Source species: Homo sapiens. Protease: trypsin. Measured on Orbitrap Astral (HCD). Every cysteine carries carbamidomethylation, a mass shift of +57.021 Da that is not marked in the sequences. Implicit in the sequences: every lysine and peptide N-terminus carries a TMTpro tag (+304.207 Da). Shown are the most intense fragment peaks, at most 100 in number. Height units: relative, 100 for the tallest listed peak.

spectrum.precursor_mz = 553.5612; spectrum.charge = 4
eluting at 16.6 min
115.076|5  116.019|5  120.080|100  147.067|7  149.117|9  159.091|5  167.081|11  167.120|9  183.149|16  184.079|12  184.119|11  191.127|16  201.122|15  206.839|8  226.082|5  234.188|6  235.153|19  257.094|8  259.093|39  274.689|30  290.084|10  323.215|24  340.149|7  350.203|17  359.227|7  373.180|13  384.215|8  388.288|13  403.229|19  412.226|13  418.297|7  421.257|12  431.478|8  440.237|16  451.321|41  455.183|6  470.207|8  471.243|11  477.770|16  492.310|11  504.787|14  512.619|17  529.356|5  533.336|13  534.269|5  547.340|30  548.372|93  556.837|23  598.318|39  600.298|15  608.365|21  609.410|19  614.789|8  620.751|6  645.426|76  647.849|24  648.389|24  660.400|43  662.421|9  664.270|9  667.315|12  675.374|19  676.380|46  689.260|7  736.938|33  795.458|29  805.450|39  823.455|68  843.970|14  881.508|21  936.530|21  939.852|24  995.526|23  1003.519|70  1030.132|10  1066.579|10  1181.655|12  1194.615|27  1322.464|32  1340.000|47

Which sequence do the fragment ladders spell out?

The 4+ precursor ion, m/z 553.5612, has neutral mass 2210.216 Da.

With water plus a proton (19.018) as the starting point, the y ladder from the C-terminus reads:
y1 451.321: +432.303 = K(+304.21)
y2 548.372: +97.051 = P
y3 645.426: +97.054 = P
y4 805.450: +160.024 = C(+57.02)
The gap from the last y ion to the whole peptide (MH+) is 1405.77, which corresponds to an unread stretch

b ions read from the N-terminal end; the starting point is a proton (1.007):
b1 418.297: +417.290 = L/I with the terminal +304.21
b2 547.340: +129.043 = E
b3 676.380: +129.040 = E
b4 823.455: +147.075 = F
b5 936.530: +113.075 = L/I
b7 1194.615: +258.085 = tentatively E + E

Given the precursor mass, the b ion at 1194.615 and the y ion at 805.450 break bonds that are 212.17 apart: a gap that may be L/I + V (this step gives no order)

From these steps alone: LEEFL(258.085 Da)(212.17 Da)CPPK. Any L could be I.

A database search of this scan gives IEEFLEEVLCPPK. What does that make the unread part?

258.085 = EE (calculated 258.085)
212.17 = VL (calculated 212.152)
The peptide's calculated mass is 2210.215 Da.

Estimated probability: 99%
Fragment annotation:
- Imm-F, 120.080
- y2+, 548.372
- y3+, 645.426
- b4+, 823.455
- b3+, 676.380
- y1+, 451.321
- y4+, 805.450
- y2++, 274.689
- b2+, 547.340
- a4+, 795.458
- b7+, 1194.615
- y3++, 323.215
- a3+, 648.389
- b5+, 936.530
- y4++, 403.229
- internal LEEV, 471.243
- b1+, 418.297